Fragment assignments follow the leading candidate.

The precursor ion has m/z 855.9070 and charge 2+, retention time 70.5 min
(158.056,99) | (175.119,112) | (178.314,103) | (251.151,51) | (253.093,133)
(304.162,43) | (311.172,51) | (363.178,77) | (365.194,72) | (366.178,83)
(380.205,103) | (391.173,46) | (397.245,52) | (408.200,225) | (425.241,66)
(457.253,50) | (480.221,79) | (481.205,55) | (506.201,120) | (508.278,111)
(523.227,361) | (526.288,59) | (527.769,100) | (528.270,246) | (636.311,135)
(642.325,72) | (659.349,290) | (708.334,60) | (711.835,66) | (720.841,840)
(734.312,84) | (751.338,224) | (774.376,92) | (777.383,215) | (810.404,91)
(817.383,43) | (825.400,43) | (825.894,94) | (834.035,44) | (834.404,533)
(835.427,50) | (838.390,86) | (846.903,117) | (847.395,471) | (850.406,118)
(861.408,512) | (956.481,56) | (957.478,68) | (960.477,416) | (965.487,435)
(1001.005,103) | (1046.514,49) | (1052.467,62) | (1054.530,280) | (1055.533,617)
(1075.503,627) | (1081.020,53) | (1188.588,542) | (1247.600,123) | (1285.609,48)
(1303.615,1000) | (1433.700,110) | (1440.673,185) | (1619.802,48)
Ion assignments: {"y1+": 175.119, "y2+": 304.162, "y5+": 659.349, "y6+": 774.376, "y7+": 861.408, "y8+": 960.477, "y9+": 1075.503, "y10+": 1188.588, "y11+": 1303.615, "y12+": 1440.673, "y12++": 720.841, "y13++": 777.383, "b1+": 158.056, "b3+": 408.200, "b4+": 523.227, "b5+": 636.311, "b6+": 751.338, "b7+": 850.406, "b9+": 1052.467, "y5-NH3+": 642.325, "y11-H2O+": 1285.609, "y12-H2O++": 711.835, "b3-NH3+": 391.173, "b4-NH3+": 506.201, "b6-NH3+": 734.312, "a3+": 380.205, "p-H2O++": 846.903, "p-NH3++": 847.395, "internal LH": 251.151, "internal HD": 253.093, "internal LHD": 366.178, "internal HDLD": 481.205}
Putative peptide: (+43.01)-NLHDLDVSDNQLER (confidence 0.85)
Mods: carbamylation on the N-terminus
Formula: C69H111N23O28
Matched intensity: 65%
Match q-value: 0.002
From protein: Vasorin (VASN, Q6EMK4)
Organism: Homo sapiens
Neutral mass: 1709.799 Da
Order taken from the database: N10-L12

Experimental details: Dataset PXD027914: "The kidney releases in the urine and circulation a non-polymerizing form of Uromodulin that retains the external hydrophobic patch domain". The biological material was derived from Homo sapiens. Protease used: trypsin. Which fragmentation method? HCD.